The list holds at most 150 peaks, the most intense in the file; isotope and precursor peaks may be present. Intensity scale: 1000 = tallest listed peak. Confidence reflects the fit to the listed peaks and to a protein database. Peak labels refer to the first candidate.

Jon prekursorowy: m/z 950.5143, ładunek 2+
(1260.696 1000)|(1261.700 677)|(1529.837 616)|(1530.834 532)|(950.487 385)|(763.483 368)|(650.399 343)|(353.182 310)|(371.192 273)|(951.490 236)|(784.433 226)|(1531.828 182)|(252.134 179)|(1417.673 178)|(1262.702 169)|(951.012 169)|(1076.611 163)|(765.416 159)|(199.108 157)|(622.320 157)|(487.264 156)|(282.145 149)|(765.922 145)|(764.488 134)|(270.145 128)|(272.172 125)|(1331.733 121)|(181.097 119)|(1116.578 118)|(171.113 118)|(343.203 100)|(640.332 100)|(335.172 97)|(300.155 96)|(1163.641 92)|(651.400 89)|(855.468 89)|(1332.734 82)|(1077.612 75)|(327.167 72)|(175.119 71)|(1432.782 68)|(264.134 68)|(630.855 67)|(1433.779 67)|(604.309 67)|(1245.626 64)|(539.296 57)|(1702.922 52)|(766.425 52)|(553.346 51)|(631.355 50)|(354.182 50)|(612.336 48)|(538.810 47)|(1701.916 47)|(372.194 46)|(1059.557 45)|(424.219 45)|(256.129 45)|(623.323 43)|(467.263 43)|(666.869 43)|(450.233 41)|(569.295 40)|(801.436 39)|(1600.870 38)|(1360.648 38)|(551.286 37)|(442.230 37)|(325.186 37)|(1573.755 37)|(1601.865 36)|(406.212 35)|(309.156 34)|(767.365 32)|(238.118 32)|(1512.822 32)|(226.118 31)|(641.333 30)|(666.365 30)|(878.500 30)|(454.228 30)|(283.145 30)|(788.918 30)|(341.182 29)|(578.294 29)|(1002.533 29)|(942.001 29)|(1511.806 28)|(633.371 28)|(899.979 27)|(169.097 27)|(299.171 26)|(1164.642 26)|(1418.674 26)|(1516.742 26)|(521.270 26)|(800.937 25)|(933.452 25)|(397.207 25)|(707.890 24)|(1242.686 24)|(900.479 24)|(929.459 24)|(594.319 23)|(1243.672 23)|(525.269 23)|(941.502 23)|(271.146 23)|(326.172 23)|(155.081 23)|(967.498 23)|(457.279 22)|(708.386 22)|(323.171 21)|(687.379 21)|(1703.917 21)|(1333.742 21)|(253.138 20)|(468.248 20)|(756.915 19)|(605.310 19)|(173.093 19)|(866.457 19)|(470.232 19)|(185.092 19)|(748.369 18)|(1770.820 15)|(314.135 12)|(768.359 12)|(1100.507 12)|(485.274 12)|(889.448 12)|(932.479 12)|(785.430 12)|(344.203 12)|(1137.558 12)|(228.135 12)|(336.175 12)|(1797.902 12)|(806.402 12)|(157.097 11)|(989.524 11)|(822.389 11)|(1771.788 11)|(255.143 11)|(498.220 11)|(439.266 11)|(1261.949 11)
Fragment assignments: 1260.70 y(12); 1261.70 y(12) iso1; 1529.84 y(15); 1530.83 y(15) iso1; 763.48 y(7); 650.40 y(6); 353.18 b(4)-H2O; 371.19 b(4); 1531.83 y(15) iso2; 252.13 internal PTA-H2O; 1262.70 y(12) iso2; 1076.61 y(10); 765.42 y(15)++; 199.11 b(2); 622.32 b(7)-H2O; 282.15 b(3)-H2O; 765.92 y(15)++ iso1; 764.49 y(7) iso1; 270.15 internal PTA; 272.17 y(2); 1331.73 y(13); 181.10 b(2)-H2O; 171.11 a(2); 640.33 b(7); 300.16 b(3); 1163.64 y(11); 651.40 y(6) iso1; 1332.73 y(13) iso1; 1077.61 y(10) iso1; 175.12 y(1); 1432.78 y(14); 630.86 y(12)++; 1433.78 y(14) iso1; 1702.92 y(17) iso1; 766.43 y(15)++ iso2; 553.35 y(5); 631.36 y(12)++ iso1; 354.18 b(4)-H2O iso1; 612.34 a(7); 538.81 y(10)++; 1701.92 y(17); 372.19 b(4) iso1; 256.13 internal APS; 623.32 b(7)-H2O iso1; 666.87 y(13)++ iso1; 450.23 b(5)-H2O; 569.30 b(6); 801.44 y(16)++ iso1; 1600.87 y(16); 551.29 b(6)-H2O; 1601.87 y(16) iso1; 238.12 internal APS-H2O; 641.33 b(7) iso1; 666.37 y(13)++; 454.23 internal PTAPS; 283.15 b(3)-H2O iso1; 341.18 internal APTA; 942.00 p-H2O++ iso1; 633.37 y(6)-NH3; 169.10 internal AP; 1164.64 y(11) iso1; 800.94 y(16)++; 707.89 y(14)-H2O++; 1242.69 y(12)-H2O; 1243.67 y(12)-NH3; 941.50 p-H2O++; 271.15 internal PTA iso1; 326.17 internal DLP; 155.08 internal TA-H2O; 708.39 y(14)-H2O++ iso1; 1703.92 y(17) iso2; 1333.74 y(13) iso2; 253.14 internal PTA-H2O iso1; 468.25 b(5); 173.09 internal TA; 185.09 internal PS; 314.14 internal PTD; 806.40 b(9)-H2O; 157.10 internal PS-CO; 255.14 y(2)-NH3; 498.22 internal PSPTD; 439.27 y(4)-NH3
Best match: TPTAPTAPSPTDLPPLAPR [99%]
Modifications: none | Precursor mass error: +2.0 ppm | Residues whose order the peaks leave open: T1-P2, P10-D12, P15-A17
Probable second peptide in the scan: GLGTGVGDEGGFAPSLPTNR, charge 2, m/z 951.47; its peaks: 228.14 b(3); 485.27 b(6); 487.26 y(4); 687.38 y(6); 784.43 y(7); 855.47 y(8); 1002.53 y(9); 1059.56 y(10); 1116.58 y(11); 1245.63 y(12); 1360.65 y(13); 1417.67 y(14); 1516.74 y(15); 1573.76 y(16)

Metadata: Source organism: Frankia alni ACN14a. Experimental condition: strain: ACN14a. enzyme=trypsin. These spectra were measured on Q Exactive.